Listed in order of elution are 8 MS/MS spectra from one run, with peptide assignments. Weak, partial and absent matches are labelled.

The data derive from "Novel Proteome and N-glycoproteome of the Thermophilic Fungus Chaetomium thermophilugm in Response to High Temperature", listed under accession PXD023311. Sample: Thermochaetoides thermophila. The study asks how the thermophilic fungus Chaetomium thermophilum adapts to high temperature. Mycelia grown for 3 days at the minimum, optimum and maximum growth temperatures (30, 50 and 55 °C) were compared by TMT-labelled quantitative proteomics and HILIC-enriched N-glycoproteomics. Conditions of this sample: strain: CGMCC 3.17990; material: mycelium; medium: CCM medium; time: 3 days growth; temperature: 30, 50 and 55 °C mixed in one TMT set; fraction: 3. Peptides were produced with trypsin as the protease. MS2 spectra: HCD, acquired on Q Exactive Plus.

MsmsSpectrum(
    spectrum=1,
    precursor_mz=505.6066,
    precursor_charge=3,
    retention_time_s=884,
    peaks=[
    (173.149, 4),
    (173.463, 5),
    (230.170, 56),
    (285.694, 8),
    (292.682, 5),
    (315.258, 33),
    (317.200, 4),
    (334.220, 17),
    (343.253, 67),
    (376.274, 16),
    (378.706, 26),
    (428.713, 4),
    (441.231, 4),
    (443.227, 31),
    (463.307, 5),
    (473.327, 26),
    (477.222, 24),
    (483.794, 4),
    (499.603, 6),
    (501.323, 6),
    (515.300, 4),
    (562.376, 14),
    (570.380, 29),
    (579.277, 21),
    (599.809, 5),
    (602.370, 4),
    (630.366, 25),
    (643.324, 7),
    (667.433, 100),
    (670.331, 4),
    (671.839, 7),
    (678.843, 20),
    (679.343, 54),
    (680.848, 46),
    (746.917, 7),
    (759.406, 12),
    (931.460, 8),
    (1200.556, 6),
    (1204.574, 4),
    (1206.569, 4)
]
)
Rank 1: (+229.16)-SLAEEGDVSK(+229.16), carrying a sodium ion in place of a proton (+21.982 Da) at an undetermined site [90%]
Protein's organism: Chaetomium thermophilum | Precursor neutral mass: 1513.798 Da
What each peak is: cleaved tag at 230.170 | b1 at 317.200 | y1 at 376.274 | y5(2+) at 378.706 | y6(2+) at 443.227 | y2 at 463.307 | a3 at 473.327 | precursor-H2O(3+) at 499.603 | b3 at 501.323 | y3 at 562.376 | y9(2+) at 599.809 | a4 at 602.370 | b4 at 630.366 | b5 at 759.406

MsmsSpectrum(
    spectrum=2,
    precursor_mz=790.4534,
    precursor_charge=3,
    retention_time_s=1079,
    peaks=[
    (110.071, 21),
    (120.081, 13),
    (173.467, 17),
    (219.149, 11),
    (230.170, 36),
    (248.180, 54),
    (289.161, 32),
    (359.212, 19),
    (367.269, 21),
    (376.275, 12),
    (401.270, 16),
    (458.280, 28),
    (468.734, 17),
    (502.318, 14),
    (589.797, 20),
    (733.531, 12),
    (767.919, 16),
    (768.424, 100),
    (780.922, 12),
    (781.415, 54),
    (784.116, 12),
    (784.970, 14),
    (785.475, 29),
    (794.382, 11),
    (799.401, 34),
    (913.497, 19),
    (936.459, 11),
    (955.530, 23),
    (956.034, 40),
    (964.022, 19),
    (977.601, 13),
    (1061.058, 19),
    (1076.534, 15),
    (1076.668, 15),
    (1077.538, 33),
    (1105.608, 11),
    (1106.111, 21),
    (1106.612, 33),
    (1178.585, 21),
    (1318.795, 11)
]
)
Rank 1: (+229.16)-EVPEDHIEIVEDK(+229.16)K(+229.16) selected as M+2 [99%]
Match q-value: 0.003 | Protein's organism: Chaetomium thermophilum | Precursor neutral mass: 2368.338 Da (M+2 peak)
What each peak is: imm. H at 110.071 | cleaved tag at 230.170 | b1 at 359.212 | y2(2+) at 367.269 | y1 at 376.275 | b2 at 458.280 | b6(2+) at 468.734 | b8(2+) at 589.797 | y2 at 733.531 | y9(2+) at 784.970 | y9(2+) iso1 at 785.475 | b5 at 799.401 | b6 at 936.459 | y12(2+) at 955.530 | y12(2+) iso1 at 956.034 | y4 at 977.601 | y5 at 1076.668 | b8 at 1178.585 | y7 at 1318.795

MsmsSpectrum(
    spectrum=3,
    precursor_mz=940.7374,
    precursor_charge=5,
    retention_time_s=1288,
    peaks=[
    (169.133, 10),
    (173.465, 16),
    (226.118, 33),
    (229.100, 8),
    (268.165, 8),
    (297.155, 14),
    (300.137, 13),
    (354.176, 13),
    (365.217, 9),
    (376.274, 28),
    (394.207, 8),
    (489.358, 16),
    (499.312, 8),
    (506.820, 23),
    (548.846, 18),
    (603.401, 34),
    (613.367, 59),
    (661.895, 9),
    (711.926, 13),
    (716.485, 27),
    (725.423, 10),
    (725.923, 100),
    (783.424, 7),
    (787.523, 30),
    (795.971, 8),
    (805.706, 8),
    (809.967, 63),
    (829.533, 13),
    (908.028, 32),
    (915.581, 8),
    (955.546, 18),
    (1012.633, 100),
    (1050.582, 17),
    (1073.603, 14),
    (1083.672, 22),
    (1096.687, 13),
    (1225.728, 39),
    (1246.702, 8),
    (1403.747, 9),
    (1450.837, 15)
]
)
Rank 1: (+229.16)-NK(+229.16)QPAVEPQPAPVPVAPAVHHQIPQQPMAVAPQALNLK(+229.16) selected as M+1 [85%]; alternatively anything else [15%]
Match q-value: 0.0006 | Protein's organism: Chaetomium thermophilum | Precursor neutral mass: 4698.651 Da (M+1 peak)
What each peak is: internal QP at 226.118 | internal PM at 229.100 | internal PAV at 268.165 | internal QPA at 297.155 | internal PMA at 300.137 | internal PQQ at 354.176 | internal PAPV at 365.217 | y1 at 376.274 | internal PQPA at 394.207 | y2 at 489.358 | b5(2+) at 499.312 | y7(2+) at 506.820 | b6(2+) at 548.846 | y3 at 603.401 | b7(2+) at 613.367 | b8(2+) at 661.895 | y4 at 716.485 | b9(2+) at 725.923 | y5 at 787.523 | b11(2+) at 809.967 | b3 at 829.533 | b13(2+) at 908.028 | y6 at 915.581 | b23(3+) at 955.546 | y7 at 1012.633 | y8 at 1083.672 | b6 at 1096.687 | b7 at 1225.728 | b9 at 1450.837

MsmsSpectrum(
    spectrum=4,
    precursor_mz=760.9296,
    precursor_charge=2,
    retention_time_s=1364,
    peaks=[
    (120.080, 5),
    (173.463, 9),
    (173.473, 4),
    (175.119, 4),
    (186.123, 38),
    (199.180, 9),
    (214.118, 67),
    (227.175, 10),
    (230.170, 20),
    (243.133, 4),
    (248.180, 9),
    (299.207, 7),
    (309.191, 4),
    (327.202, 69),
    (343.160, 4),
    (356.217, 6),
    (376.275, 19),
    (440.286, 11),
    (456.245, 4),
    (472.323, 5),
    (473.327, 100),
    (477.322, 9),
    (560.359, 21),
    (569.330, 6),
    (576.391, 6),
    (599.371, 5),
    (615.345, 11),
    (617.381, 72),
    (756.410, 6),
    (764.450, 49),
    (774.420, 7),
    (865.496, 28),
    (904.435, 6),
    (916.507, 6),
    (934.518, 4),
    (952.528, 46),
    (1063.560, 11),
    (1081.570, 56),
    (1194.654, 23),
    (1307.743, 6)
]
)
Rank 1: NVLIESTFGSPK(+229.16) [99%]
Precursor mass error: -0.2 ppm | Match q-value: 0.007 | Protein's organism: Chaetomium thermophilum | Precursor neutral mass: 1519.845 Da
What each peak is: imm. F at 120.080 | a2 at 186.123 | internal LI-CO at 199.180 | b2 at 214.118 | internal LI at 227.175 | cleaved tag at 230.170 | internal IE at 243.133 | a3 at 299.207 | b3-H2O at 309.191 | b3 at 327.202 | internal LIE at 356.217 | y1 at 376.275 | b4 at 440.286 | y2 at 473.327 | y3 at 560.359 | b5 at 569.330 | y4-H2O at 599.371 | y4 at 617.381 | y5 at 764.450 | y6 at 865.496 | y7-H2O at 934.518 | y7 at 952.528 | y8-H2O at 1063.560 | y8 at 1081.570 | y9 at 1194.654 | y10 at 1307.743

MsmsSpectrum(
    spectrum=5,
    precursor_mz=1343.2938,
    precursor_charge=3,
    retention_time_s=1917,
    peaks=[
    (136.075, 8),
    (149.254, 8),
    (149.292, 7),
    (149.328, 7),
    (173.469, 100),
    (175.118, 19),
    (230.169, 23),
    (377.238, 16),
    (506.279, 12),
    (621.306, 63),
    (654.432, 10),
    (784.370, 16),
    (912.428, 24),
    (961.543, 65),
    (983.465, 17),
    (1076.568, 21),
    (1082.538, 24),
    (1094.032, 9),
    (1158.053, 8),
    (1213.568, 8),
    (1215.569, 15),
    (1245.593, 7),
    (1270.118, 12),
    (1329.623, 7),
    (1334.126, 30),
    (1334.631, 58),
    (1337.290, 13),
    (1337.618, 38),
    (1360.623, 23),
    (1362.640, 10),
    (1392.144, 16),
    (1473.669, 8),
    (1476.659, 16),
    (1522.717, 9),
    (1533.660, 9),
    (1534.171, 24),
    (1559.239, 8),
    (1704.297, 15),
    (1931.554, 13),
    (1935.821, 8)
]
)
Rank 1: (+229.16)-FEDYQAVYN(+0.98)EIANRLEEDENYDDGSYGPVLLR selected as M+1 [90%]
Protein's organism: Chaetomium thermophilum | Precursor neutral mass: 4026.860 Da (M+1 peak)
What each peak is: imm. Y at 136.075 | y1 at 175.118 | cleaved tag at 230.169 | b1 at 377.238 | b2 at 506.279 | b3 at 621.306 | y6 at 654.432 | b4 at 784.370 | b5 at 912.428 | y9 at 961.543 | b6 at 983.465 | y10 at 1076.568 | b7 at 1082.538 | b17(2+) at 1158.053 | b18(2+) at 1215.569 | b8 at 1245.593 | y23(2+) at 1334.126 | y23(2+) iso1 at 1334.631 | precursor-NH3(3+) at 1337.290 | precursor-NH3(3+) iso1 at 1337.618 | b9 at 1360.623 | y26(2+) at 1522.717 | b23(2+) at 1533.660 | b23(2+) iso1 at 1534.171

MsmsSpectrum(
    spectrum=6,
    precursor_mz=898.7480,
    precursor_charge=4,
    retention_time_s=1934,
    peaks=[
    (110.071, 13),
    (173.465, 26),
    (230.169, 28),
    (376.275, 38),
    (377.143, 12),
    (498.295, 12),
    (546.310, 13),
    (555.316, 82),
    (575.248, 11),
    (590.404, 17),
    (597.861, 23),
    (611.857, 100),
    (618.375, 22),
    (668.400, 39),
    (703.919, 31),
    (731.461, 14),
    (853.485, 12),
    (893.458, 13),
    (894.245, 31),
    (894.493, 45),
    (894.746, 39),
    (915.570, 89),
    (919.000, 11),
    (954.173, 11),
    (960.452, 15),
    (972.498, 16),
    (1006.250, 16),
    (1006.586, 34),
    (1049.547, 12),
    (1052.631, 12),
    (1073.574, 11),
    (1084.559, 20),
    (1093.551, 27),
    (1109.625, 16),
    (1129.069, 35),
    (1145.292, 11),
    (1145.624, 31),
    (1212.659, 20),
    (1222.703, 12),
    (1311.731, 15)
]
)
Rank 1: (+229.16)-DDDGRLPIHWAISFNRPEVVSLLINQK(+229.16) selected as M+1 [40%]; alternatively (+229.16)-DDDGRLPIHWAISFN(+0.98)RPEVVSLLINQK(+229.16) [20%]; alternatively anything else [40%]
Precursor neutral mass: 3590.963 Da (M+1 peak)
What each peak is (first sequence): imm. H at 110.071 | cleaved tag at 230.169 | y1 at 376.275 | b3 at 575.248 | y3 at 618.375 | y4 at 731.461 | precursor-NH3(4+) at 894.245 | precursor-NH3(4+) iso1 at 894.493 | precursor-NH3(4+) iso2 at 894.746 | b23(3+) at 954.173 | y24(3+) at 1006.250 | y24(3+) iso1 at 1006.586

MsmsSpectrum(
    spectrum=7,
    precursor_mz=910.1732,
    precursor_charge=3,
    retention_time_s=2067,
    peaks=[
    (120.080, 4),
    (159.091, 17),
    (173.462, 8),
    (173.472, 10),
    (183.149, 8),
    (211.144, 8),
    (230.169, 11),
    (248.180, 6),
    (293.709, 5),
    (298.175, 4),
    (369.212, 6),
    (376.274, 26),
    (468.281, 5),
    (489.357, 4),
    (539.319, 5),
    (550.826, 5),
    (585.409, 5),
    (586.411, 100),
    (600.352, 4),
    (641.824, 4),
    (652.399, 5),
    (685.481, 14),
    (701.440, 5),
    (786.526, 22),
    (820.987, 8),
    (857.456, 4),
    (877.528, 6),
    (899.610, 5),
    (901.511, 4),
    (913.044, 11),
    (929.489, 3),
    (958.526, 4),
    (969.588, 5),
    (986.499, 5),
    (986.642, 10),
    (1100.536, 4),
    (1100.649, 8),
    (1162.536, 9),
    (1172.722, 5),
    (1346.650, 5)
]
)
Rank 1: AIPLSAVGYTGDSNPLWSITVPLK(+229.16) [90%]
Precursor mass error: -2.7 ppm | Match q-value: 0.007 | Protein's organism: Chaetomium thermophilum | Precursor neutral mass: 2727.498 Da
What each peak is: imm. W at 159.091 | internal IP-CO at 183.149 | internal IP at 211.144 | cleaved tag at 230.169 | y3(2+) at 293.709 | internal PLS at 298.175 | internal PLSA at 369.212 | y1 at 376.274 | internal PLSAV at 468.281 | y2 at 489.357 | y3 at 586.411 | b7 at 652.399 | y4 at 685.481 | y5 at 786.526 | y6 at 899.610 | y7 at 986.642 | y8 at 1172.722 | b14 at 1346.650

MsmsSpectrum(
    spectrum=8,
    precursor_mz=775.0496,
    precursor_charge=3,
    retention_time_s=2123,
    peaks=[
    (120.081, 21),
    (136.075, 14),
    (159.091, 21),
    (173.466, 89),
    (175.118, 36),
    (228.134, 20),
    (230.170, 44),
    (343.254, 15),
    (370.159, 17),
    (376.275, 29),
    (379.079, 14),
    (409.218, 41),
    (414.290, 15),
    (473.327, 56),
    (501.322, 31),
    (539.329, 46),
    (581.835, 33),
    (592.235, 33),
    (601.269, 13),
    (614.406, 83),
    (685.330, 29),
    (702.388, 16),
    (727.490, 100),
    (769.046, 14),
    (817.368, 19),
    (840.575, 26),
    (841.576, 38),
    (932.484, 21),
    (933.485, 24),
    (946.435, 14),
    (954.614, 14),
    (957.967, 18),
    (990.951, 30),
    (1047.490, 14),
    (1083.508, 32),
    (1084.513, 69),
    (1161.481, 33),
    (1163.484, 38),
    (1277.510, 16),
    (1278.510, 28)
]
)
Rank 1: (+229.16)-LASLLLNADGC(+57.02)QMFESFR, carrying a sodium ion in place of a proton (+21.982 Da) at an undetermined site [90%]
Protein's organism: Chaetomium thermophilum | Precursor neutral mass: 2322.127 Da
What each peak is: imm. F at 120.081 | y1 at 175.118 | internal LN at 228.134 | cleaved tag at 230.170 | b1 at 343.254 | y3 at 409.218 | b2 at 414.290 | a3 at 473.327 | b3 at 501.322 | b4 at 614.406 | y5 at 685.330 | b5 at 727.490 | precursor-H2O(3+) at 769.046 | b6 at 840.575 | b7 at 954.614 | y17(2+) at 990.951 | y9 at 1161.481